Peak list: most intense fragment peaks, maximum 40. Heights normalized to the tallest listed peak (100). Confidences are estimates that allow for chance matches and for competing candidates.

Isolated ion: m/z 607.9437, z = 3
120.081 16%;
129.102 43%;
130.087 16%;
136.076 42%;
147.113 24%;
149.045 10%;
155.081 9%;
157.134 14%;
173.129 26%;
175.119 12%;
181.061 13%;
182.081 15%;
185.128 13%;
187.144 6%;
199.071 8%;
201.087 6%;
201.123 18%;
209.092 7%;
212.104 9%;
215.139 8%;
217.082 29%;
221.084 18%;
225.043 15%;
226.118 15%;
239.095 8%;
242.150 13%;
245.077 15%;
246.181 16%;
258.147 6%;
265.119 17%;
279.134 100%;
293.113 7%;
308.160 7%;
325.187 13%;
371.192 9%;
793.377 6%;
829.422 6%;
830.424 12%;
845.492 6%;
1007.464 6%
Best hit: DEQAENKEEDMTGVVK - fairly confident
Modified residues: none
Mass error: -0.3 ppm
Bonds covered: 5 of 15
From protein: Solute carrier family 12 member 1 (Slc12a1, P55014)
Observed mass: 1820.809 Da
Specificity: one end was not made by the enzyme
Residues whose order the peaks leave open: D1-E2, Q3-K7, E8-G13
Assignments: 129.102 is y1-H2O | 130.087 is y1-NH3 | 147.113 is y1 | 173.129 is y3(2+) | 217.082 is a2 | 245.077 is b2 | 246.181 is y2 | 258.147 is int(TGV) | 1007.464 is y9

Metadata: organism=Mus musculus. Experimental condition: material: kidney mitochondrial membranes; genotype: wild type; health: healthy; time: age 4-5 weeks. For digestion, trypsin was used. Precursors were fragmented using HCD; instrument: Q Exactive HF.